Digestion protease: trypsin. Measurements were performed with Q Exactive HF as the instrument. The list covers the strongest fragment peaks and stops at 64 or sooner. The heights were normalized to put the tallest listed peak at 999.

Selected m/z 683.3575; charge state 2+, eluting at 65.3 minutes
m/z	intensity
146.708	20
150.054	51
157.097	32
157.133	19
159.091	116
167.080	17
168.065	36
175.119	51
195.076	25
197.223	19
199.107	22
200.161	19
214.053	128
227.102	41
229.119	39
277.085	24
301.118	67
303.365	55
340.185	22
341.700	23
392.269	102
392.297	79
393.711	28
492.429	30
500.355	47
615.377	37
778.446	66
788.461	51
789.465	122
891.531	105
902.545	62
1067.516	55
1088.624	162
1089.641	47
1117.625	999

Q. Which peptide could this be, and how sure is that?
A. TM(+15.99)PELYDLVLR [confident]

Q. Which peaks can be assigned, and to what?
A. y1 175.119; y4 500.355; y5 615.377; y6 778.446; y7 891.531; y9 1117.625; PE-28 internal 199.107; PE internal 227.102; DL internal 229.119; PEL internal 340.185

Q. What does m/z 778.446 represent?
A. m/z 778.446, ion y6, the last 6 residues (YDLVLR), charge 1+.

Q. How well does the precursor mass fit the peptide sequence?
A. Error in ppm: -0.4 (calculated m/z 683.3578).